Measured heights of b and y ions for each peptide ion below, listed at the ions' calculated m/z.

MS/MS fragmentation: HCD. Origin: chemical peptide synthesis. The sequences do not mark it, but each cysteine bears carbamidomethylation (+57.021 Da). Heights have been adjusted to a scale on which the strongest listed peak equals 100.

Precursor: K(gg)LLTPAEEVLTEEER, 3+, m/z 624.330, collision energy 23
[175.119, 3] = y1|[304.162, 3] = y2|[332.151, 4] = y5++|
[356.229, 4] = b2|[388.693, 9] = y6++|[433.204, 11] = y3|
[434.250, 12] = b7++|[438.227, 4] = y7++|[469.313, 6] = b3|
[498.772, 42] = b8++|[502.748, 2] = y8++|[548.306, 48] = b9++|
[562.247, 29] = y4|[570.361, 11] = b4|[604.848, 19] = b10++|
[651.315, 5] = y11++|[655.372, 10] = b11++|[663.294, 100] = y5|
[738.451, 10] = b6|[758.380, 5] = y13++|[776.378, 98] = y6|
[867.493, 14] = b7|[875.447, 16] = y7|[996.536, 50] = b8|
[1004.490, 8] = y8|[1095.604, 26] = b9|[1208.688, 2] = b10

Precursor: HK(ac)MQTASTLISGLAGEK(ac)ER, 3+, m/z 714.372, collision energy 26
[175.119, 9] = y1|[304.162, 3] = y2|[366.188, 5] = y6++|
[370.181, 12] = b6++|[464.221, 6] = b8++|[474.267, 9] = y3|
[494.757, 2] = y9++|[520.763, 22] = b9++|[577.305, 36] = b10++|
[603.310, 12] = y4|[620.821, 9] = b11++|[649.332, 5] = b12++|
[660.331, 100] = y5|[668.318, 5] = b5|[705.874, 13] = b13++|
[731.368, 56] = y6|[739.356, 13] = b6|[741.393, 2] = b14++|
[844.452, 16] = y7|[851.952, 7] = y16++|[901.474, 45] = y8|
[927.435, 22] = b8|[988.506, 60] = y9|[1040.519, 31] = b9|
[1101.590, 21] = y10|[1153.603, 11] = b10|[1240.635, 3] = b11|
[1297.657, 7] = b12

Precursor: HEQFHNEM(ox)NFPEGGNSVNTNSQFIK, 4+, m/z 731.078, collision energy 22
[147.113, 9] = y1|[476.248, 9] = y8++|[624.585, 55] = b16+++|
[665.767, 36] = b10++|[729.305, 9] = b19+++|[736.399, 18] = y6|
[778.815, 27] = b12++|[835.836, 18] = b14++|[837.446, 18] = y7|
[892.858, 9] = b15++|[936.374, 36] = b16++|[951.489, 100] = y8|
[985.908, 9] = b17++|[1050.558, 9] = y9

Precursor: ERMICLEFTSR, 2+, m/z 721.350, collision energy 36
[175.119, 58] = y1|[262.151, 15] = y2|[286.151, 31] = b2|
[345.657, 3] = b5++|[363.199, 12] = y3|[417.191, 5] = b3|
[466.720, 4] = b7++|[510.267, 59] = y4|[530.276, 13] = b4|
[639.310, 37] = y5|[656.829, 98] = y10++|[690.306, 30] = b5|
[752.394, 36] = y6|[803.390, 31] = b6|[912.424, 100] = y7|
[932.433, 93] = b7|[1025.508, 56] = y8|[1079.501, 26] = b8|
[1156.549, 69] = y9|[1180.549, 11] = b9|[1267.581, 9] = b10

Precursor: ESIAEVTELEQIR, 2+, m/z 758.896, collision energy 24
[175.119, 23] = y1|[217.082, 15] = b2|[288.203, 8] = y2|
[330.166, 18] = b3|[401.203, 13] = b4|[416.262, 14] = y3|
[530.246, 11] = b5|[545.304, 18] = y4|[629.314, 13] = b6|
[650.859, 12] = y11++|[658.388, 39] = y5|[730.362, 9] = b7|
[787.431, 31] = y6|[888.479, 100] = y7|[987.547, 73] = y8|
[1116.589, 60] = y9|[1187.627, 96] = y10

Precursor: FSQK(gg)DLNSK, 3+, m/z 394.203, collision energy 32
[147.113, 39] = y1|[234.145, 78] = y2|[235.108, 23] = b2|
[348.188, 78] = y3|[363.166, 3] = b3|[409.722, 3] = y6++|
[461.272, 61] = y4|[517.267, 4] = y8++|[576.299, 100] = y5|
[605.304, 3] = b4|[720.331, 2] = b5|[818.437, 21] = y6

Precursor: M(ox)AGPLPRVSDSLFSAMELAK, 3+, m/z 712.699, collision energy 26
[147.113, 9] = y1|[218.150, 3] = y2|[219.080, 41] = b2|
[276.101, 14] = b3|[331.234, 3] = y3|[448.731, 4] = y8++|
[460.277, 3] = y4|[520.763, 3] = b10++|[564.279, 19] = b11++|
[591.317, 3] = y5|[620.821, 10] = b12++|[662.354, 17] = y6|
[694.356, 17] = b13++|[749.386, 41] = y7|[825.930, 37] = y15++|
[896.455, 34] = y8|[930.998, 94] = y17++|[959.509, 100] = y18++|
[995.027, 21] = y19++|[1009.539, 3] = y9|[1040.519, 3] = b10|
[1096.571, 3] = y10|[1127.551, 9] = b11|[1240.635, 11] = b12